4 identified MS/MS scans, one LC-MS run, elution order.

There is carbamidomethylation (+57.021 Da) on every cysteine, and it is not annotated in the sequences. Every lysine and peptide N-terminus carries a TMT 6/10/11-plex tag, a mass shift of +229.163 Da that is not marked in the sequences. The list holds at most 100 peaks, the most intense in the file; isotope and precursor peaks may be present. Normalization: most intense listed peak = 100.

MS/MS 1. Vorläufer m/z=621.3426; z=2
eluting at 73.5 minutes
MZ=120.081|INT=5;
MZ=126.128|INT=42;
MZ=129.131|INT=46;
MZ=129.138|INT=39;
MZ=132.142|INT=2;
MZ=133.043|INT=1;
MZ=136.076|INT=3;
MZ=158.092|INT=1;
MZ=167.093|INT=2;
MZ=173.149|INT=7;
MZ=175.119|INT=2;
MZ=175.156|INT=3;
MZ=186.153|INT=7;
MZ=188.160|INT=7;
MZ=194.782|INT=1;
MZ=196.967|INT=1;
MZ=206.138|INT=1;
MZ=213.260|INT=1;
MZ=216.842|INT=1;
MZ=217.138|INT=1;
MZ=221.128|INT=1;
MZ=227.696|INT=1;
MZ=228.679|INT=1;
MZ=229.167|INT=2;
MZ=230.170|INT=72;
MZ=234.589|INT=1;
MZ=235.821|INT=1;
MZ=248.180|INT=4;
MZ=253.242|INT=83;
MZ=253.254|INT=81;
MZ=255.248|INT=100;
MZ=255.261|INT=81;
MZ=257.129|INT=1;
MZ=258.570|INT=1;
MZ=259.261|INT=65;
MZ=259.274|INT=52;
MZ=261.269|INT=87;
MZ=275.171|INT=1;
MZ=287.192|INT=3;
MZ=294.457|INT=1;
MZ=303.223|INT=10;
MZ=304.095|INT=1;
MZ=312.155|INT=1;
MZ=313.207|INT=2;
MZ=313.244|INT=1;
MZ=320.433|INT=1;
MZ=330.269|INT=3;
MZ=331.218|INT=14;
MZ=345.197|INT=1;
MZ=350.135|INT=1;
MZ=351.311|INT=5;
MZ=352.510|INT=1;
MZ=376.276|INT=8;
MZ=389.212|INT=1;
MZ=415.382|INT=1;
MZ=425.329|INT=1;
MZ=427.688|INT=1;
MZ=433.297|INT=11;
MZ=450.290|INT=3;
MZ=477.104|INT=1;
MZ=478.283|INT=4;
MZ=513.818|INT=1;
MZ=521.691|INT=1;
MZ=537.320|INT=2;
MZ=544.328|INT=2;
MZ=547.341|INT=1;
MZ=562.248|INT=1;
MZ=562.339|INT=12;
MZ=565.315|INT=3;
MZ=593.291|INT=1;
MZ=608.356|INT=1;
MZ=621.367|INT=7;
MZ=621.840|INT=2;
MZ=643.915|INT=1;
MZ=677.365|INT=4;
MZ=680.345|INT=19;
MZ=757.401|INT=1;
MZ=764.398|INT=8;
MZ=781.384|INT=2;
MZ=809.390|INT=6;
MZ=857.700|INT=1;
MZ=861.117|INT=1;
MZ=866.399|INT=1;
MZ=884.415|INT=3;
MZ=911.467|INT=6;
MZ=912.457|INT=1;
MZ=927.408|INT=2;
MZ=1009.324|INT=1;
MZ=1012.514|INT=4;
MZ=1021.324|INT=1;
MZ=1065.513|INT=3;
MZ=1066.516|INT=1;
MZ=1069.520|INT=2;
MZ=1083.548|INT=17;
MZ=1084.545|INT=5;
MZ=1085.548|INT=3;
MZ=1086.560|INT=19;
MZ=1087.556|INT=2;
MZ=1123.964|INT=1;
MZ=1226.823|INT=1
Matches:
1. TFSDEGK	highly likely, 90%
PTMs: only the fixed ones
Elemental formula: C49[13C]8H90N10[15N]2O18
Protein's organism: Mytilus galloprovincialis
Residues whose order the peaks leave open: none
Fragment ions:
  120.081 immonium F
  126.128 tag reporter
  129.131 tag reporter
  129.138 tag reporter
  230.170 cleaved tag
  303.223 a1
  331.218 b1
  376.276 y1
  433.297 y2
  450.290 a2
  478.283 b2
  537.320 a3
  544.328 y3-H2O
  562.339 y3
  565.315 b3
  677.365 y4
  680.345 b4
  764.398 y5
  809.390 b5
  911.467 y6

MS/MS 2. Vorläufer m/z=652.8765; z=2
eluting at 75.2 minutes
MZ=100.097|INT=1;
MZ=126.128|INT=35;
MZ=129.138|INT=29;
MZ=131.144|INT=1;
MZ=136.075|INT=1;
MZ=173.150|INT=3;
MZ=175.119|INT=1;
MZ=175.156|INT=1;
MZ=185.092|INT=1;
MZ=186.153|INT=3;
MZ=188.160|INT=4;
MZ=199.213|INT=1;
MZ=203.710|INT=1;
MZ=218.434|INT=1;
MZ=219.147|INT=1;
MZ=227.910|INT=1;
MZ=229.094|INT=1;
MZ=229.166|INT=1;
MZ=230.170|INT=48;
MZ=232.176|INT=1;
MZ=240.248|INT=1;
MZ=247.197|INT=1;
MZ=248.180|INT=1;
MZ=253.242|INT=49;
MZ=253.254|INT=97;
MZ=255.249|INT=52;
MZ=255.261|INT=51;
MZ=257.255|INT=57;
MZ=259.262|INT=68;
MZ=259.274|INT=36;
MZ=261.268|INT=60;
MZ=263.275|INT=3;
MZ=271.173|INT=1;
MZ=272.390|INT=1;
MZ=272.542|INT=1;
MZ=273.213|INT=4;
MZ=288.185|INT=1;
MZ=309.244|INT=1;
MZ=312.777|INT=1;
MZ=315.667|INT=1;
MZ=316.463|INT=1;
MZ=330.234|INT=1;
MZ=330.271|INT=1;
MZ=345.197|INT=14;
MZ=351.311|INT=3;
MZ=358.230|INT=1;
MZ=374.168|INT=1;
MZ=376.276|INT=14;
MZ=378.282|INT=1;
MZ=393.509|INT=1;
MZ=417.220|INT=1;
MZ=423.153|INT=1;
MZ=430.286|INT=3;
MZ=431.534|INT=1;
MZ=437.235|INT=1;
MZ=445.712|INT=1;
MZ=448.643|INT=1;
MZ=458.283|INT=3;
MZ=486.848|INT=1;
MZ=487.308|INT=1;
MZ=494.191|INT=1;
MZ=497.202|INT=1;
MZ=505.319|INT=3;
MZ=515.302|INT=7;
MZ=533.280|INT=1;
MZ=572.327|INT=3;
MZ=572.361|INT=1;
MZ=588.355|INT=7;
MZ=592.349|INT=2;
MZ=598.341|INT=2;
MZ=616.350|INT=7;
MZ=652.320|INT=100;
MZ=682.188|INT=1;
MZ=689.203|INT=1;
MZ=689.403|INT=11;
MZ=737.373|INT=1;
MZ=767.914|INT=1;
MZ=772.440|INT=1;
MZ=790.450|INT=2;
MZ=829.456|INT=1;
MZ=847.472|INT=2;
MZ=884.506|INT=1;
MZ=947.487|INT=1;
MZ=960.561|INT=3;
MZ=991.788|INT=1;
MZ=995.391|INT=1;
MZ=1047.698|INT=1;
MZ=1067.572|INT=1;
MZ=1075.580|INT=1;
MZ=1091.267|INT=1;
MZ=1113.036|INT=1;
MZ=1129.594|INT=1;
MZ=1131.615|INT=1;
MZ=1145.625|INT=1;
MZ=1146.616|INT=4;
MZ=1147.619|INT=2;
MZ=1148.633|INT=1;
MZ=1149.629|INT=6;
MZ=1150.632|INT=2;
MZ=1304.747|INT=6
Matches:
1. DLGTPSEK	highly likely, 90%
PTMs: only the fixed ones
Elemental formula: C51[13C]8H99N11[15N]2O19
Protein's organism: Mytilus galloprovincialis
Residues whose order the peaks leave open: none
Fragment ions:
  126.128 tag reporter
  129.138 tag reporter
  131.144 tag reporter
  230.170 cleaved tag
  345.197 b1
  376.276 y1
  430.286 a2
  458.283 b2
  487.308 a3
  505.319 y2
  515.302 b3
  588.355 a4
  592.349 y3
  598.341 b4-H2O
  616.350 b4
  689.403 y4
  772.440 y5-H2O
  790.450 y5
  829.456 y6-H2O
  847.472 y6
  960.561 y7
  1304.747 p

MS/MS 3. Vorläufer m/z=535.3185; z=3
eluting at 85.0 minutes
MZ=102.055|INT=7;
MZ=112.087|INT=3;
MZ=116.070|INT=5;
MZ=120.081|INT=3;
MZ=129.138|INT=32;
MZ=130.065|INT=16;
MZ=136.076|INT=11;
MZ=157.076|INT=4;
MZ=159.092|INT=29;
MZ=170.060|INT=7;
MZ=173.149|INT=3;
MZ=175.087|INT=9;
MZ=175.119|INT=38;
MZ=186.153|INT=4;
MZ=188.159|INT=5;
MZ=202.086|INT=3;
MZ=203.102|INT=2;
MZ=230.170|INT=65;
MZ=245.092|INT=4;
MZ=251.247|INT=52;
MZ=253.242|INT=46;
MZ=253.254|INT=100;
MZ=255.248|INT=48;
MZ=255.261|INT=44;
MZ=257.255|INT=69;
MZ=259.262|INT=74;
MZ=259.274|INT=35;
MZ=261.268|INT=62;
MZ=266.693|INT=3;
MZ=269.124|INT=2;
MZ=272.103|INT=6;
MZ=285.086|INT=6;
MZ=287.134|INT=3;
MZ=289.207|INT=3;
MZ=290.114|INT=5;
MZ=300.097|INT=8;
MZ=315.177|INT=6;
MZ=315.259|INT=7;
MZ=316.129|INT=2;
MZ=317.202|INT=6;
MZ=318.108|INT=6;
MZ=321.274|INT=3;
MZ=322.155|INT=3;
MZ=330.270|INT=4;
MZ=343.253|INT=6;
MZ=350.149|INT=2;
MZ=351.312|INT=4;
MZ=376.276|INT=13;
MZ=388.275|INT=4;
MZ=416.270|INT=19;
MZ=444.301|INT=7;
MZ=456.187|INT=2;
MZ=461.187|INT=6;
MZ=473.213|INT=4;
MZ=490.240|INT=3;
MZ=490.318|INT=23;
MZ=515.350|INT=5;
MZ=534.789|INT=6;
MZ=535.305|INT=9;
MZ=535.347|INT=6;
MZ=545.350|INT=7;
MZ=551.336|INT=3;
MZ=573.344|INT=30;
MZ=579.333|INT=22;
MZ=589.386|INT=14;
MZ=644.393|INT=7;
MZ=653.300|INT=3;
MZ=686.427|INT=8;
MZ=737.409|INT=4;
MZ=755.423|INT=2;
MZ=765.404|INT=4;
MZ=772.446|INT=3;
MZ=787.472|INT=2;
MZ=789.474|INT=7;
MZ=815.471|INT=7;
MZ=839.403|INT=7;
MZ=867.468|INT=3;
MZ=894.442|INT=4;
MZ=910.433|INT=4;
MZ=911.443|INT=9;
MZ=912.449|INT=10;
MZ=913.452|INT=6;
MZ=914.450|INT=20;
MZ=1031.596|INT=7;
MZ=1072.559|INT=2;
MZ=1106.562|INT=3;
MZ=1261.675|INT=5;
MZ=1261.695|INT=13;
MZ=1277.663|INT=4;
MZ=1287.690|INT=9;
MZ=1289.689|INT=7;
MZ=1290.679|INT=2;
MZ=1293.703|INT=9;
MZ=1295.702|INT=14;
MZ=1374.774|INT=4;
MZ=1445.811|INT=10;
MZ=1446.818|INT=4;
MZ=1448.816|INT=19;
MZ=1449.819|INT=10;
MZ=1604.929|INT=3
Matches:
1. ITELEQEKR	highly likely, 90%
PTMs: only the fixed ones
Elemental formula: C64[13C]8H124N16[15N]2O22
Protein's organism: Mytilus galloprovincialis
Residues whose order the peaks leave open: Q6-E7
Fragment ions:
  102.055 immonium E
  112.087 immonium R-NH3
  129.138 tag reporter
  175.119 y1
  230.170 cleaved tag
  266.693 y2²⁺
  315.259 a1
  343.253 b1
  444.301 b2
  515.350 y2-NH3
  545.350 a3
  573.344 b3
  644.393 y3-NH3
  686.427 b4
  772.446 y4-NH3
  787.472 a5
  789.474 y4
  815.471 b5
  1031.596 y6
  1072.559 b7
  1261.695 y8

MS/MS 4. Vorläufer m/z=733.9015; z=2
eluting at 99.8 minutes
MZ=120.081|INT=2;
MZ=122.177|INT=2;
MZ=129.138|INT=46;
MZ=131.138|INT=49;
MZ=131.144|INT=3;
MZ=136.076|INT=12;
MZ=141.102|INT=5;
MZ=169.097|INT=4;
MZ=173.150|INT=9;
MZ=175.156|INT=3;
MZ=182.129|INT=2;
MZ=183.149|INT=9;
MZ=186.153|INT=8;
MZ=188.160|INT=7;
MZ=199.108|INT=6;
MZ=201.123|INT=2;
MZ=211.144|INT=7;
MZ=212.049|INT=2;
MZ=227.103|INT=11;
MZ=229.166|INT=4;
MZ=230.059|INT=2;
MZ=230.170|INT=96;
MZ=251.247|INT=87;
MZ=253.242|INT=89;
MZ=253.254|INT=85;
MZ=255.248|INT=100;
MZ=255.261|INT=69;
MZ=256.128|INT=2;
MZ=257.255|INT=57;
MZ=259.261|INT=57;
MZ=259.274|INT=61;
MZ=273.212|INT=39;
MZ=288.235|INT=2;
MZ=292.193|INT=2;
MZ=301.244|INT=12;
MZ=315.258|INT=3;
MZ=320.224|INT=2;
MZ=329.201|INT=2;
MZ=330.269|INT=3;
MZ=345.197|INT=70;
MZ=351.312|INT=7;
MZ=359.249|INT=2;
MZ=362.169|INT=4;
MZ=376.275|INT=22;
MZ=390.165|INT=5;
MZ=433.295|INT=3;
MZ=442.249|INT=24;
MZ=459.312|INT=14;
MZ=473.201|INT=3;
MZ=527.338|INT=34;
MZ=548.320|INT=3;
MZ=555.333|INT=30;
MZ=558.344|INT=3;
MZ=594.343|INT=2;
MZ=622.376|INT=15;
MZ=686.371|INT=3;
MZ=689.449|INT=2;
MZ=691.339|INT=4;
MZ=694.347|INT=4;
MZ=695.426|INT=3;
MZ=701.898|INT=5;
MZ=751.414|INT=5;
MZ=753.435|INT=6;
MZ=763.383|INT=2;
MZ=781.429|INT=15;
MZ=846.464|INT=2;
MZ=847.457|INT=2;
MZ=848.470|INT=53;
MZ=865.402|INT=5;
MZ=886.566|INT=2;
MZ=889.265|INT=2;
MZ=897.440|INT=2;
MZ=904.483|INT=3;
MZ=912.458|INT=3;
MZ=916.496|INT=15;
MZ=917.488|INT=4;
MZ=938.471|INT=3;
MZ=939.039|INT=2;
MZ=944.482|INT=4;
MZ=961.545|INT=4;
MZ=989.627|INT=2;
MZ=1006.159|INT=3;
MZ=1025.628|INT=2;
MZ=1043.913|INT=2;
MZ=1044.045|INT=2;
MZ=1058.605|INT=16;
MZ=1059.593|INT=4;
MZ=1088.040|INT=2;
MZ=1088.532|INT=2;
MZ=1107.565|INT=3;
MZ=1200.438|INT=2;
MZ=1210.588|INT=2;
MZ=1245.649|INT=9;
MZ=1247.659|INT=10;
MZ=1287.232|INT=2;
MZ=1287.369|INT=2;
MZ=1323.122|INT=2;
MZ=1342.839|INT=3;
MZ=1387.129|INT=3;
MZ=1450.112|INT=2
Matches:
1. DPLPEYM(+15.99)K	almost certain, 98%
PTMs: oxidation on M7
Elemental formula: C61[13C]8H109N11[15N]2O19S
Protein's organism: Mytilus galloprovincialis
Residues whose order the peaks leave open: P4-E5, Y6-M7
Fragment ions:
  129.138 tag reporter
  131.138 tag reporter
  131.144 tag reporter
  136.076 immonium Y
  230.170 cleaved tag
  345.197 b1
  359.249 y1-NH3
  376.275 y1
  442.249 b2
  459.312 y2-CH4SO
  527.338 a3
  555.333 b3
  622.376 y3-CH4SO
  686.371 y3
  701.898 p-CH4SO²⁺
  751.414 y4-CH4SO
  753.435 a5
  781.429 b5
  848.470 y5-CH4SO
  1058.605 y7-CH4SO

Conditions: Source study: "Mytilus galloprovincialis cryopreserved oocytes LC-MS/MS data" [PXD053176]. This sample is of Mytilus galloprovincialis origin. Recorded for this sample: material: oocytes; multiplexed conditions: seawater control, DMSO 1.5 M, ethylene glycol 1.5 M, each cryoprotectant with flash freezing or monitored slow freezing; fraction: 3. Protease used: trypsin. The mass spectrometer used for acquisition was LTQ Orbitrap Elite.